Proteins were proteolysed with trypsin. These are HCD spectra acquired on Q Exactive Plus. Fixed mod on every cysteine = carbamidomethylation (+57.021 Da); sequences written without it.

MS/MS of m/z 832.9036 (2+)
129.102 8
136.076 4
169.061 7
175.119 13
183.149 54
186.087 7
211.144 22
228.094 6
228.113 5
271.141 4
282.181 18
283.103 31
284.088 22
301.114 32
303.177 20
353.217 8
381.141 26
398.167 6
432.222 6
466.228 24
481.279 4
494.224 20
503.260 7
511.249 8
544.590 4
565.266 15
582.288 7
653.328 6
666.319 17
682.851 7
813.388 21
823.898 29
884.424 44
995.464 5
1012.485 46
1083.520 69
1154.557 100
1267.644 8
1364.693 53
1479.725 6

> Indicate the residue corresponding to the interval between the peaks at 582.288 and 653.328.
Measured gap 71.040 versus residue mass 71.037: a match to alanine (A).

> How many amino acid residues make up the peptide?
The peptide has 16 residues.

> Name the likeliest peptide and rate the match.
QGDPIAAQAFYAEGAR
Chance of being right: 0.99

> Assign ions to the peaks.
136.076  imm(Y)
169.061  b2-NH3
175.119  y1
183.149  int(PI-CO)
186.087  b2
211.144  int(PI)
271.141  int(AAQ)
282.181  int(PIA)
283.103  b3-H2O
284.088  b3-NH3
301.114  b3
303.177  y3
353.217  int(PIAA)
381.141  b4-NH3
398.167  b4
432.222  y4
481.279  int(PIAAQ)
494.224  b5-NH3
503.260  y5
511.249  b5
565.266  b6-NH3
582.288  b6
653.328  b7
666.319  y6
682.851  y13++
813.388  y7
823.898  precursor-H2O++
884.424  y8
995.464  y9-NH3
1012.485  y9
1083.520  y10
1154.557  y11
1267.644  y12
1364.693  y13
1479.725  y14

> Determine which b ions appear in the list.
b2, b3, b4, b5, b6 and b7.

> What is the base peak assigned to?
That's y11 at m/z 1154.557, in other words the last 11 residues (AAQAFYAEGAR), charge 1+.

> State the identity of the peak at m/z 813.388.
That peak, m/z 813.388, is y7: the last 7 residues (FYAEGAR), charge 1+.

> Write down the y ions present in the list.
y1, y3, y4, y5, y6, y7, y8, y9, y10, y11, y12, y13 and y14.